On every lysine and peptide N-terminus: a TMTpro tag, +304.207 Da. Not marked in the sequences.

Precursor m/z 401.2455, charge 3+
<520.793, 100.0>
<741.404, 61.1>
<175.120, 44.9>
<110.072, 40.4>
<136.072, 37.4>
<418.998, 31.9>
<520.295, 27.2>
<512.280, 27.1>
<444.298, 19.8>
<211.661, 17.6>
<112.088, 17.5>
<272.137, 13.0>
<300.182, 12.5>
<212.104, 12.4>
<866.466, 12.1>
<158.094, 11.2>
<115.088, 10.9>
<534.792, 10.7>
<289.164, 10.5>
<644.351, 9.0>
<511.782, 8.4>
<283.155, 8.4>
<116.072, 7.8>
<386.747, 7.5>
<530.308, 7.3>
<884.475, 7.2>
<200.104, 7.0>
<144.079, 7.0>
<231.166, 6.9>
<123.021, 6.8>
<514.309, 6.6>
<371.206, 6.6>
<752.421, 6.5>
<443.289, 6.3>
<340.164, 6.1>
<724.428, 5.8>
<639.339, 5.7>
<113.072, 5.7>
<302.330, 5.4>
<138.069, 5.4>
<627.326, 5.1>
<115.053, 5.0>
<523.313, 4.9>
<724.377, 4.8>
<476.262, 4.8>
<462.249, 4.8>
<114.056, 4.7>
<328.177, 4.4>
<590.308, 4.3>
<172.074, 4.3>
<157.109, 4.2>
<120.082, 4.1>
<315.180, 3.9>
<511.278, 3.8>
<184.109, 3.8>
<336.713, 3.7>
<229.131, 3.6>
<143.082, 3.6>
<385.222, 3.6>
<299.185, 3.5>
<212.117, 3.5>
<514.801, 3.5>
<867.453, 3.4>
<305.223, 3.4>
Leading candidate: RPNQLNR
Chance of being right: 0.95
Formula: C44[13C]7H89N17[15N]2O14
Theoretical neutral mass: 1200.7012 Da
Intensity explained: 29%
Bond coverage: 5 of 6
Source protein: UAP56-interacting factor (Fyttd1, Q91Z49)
Location: 158-164
Protein's organism: Mus musculus
Measured neutral mass: 1200.715 Da
Stretches of unproven order: Q4-L5
Marked peaks:
<520.793, 100.0> = ?
<741.404, 61.1> = y6
<175.120, 44.9> = y1
<110.072, 40.4> = ?
<136.072, 37.4> = ?
<418.998, 31.9> = ?
<520.295, 27.2> = ?
<512.280, 27.1> = ?
<444.298, 19.8> = ?
<211.661, 17.6> = ?
<112.088, 17.5> = imm. R-NH3
<272.137, 13.0> = y2-NH3
<300.182, 12.5> = ?
<212.104, 12.4> = ?
<866.466, 12.1> = ?
<158.094, 11.2> = y1-NH3
<115.088, 10.9> = ?
<534.792, 10.7> = ?
<289.164, 10.5> = y2
<644.351, 9.0> = y5
<511.782, 8.4> = ?
<283.155, 8.4> = ?
<116.072, 7.8> = ?
<386.747, 7.5> = ?
<530.308, 7.3> = y4
<884.475, 7.2> = ?
<200.104, 7.0> = ?
<144.079, 7.0> = ?
<231.166, 6.9> = b1++
<123.021, 6.8> = ?
<514.309, 6.6> = b6++
<371.206, 6.6> = y6++
<752.421, 6.5> = ?
<443.289, 6.3> = ?
<340.164, 6.1> = internal PNQ
<724.428, 5.8> = ?
<639.339, 5.7> = ?
<113.072, 5.7> = ?
<302.330, 5.4> = ?
<138.069, 5.4> = ?
<627.326, 5.1> = y5-NH3
<115.053, 5.0> = ?
<523.313, 4.9> = ?
<724.377, 4.8> = y6-NH3
<476.262, 4.8> = ?
<462.249, 4.8> = ?
<114.056, 4.7> = ?
<328.177, 4.4> = ?
<590.308, 4.3> = ?
<172.074, 4.3> = ?
<157.109, 4.2> = y1-H2O
<120.082, 4.1> = ?
<315.180, 3.9> = ?
<511.278, 3.8> = ?
<184.109, 3.8> = ?
<336.713, 3.7> = b3++
<229.131, 3.6> = ?
<143.082, 3.6> = ?
<385.222, 3.6> = y3-NH3
<299.185, 3.5> = ?
<212.117, 3.5> = ?
<514.801, 3.5> = ?
<867.453, 3.4> = ?
<305.223, 3.4> = ?

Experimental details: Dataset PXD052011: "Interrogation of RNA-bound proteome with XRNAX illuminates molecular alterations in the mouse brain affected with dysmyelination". Taxon: Mus musculus. Conditions of this sample: material: whole brain. Digested with trypsin. Acquisition: HCD on Q Exactive HF-X.